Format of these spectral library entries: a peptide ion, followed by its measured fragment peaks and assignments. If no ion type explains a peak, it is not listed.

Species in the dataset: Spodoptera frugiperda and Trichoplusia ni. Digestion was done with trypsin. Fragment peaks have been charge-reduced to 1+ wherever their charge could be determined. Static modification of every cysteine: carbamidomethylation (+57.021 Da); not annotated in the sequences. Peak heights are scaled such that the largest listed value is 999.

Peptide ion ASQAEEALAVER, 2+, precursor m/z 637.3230
112.087	43	imm. R-17
131.082	128	a2
141.066	130	b2-18
158.092	101	y1-17
159.077	134	b2
172.108	74	int QA-28
175.119	607	y1
183.076	96	int AE-18
198.087	82	int SQ-18
200.103	105	int QA
201.087	124	int AE
201.123	42	int VE-28
216.098	204	int SQ
229.119	51	int VE
241.082	68	int EE-18
259.092	84	int EE
269.125	301	b3-18
287.135	349	b3
304.161	194	y2
312.118	135	int AEE-18
330.130	107	int AEE
358.172	142	b4
386.205	52	y3-17
401.167	57	int AEEA
403.230	210	y3
474.267	480	y4
587.351	398	y5
658.388	632	y6
769.420	90	y7-18
787.430	692	y7
898.459	127	y8-18
916.473	881	y8
987.510	999	y9
1097.558	272	y10-18
1098.543	138	y10-17
1115.562	60	y10
Match confidence: 99%

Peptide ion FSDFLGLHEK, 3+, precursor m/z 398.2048
110.072	110	imm. H
120.081	999	imm. F
129.102	151	y1-18
130.086	50	y1-17
147.113	68	y1
175.071	29	int SD-28
203.066	46	int SD
207.113	56	y3(2+)
217.098	13	b2-18
235.108	101	b2
249.098	14	int HE-18
251.150	22	int LH
258.145	26	y2-18
263.104	31	int DF
267.108	54	int HE
308.171	59	int GLH
332.123	21	b3-18
350.134	197	b3
413.213	85	y3
421.256	13	int LGLH
526.298	17	y4
583.319	136	y5
696.404	77	y6
843.475	17	y7
Match confidence: 99%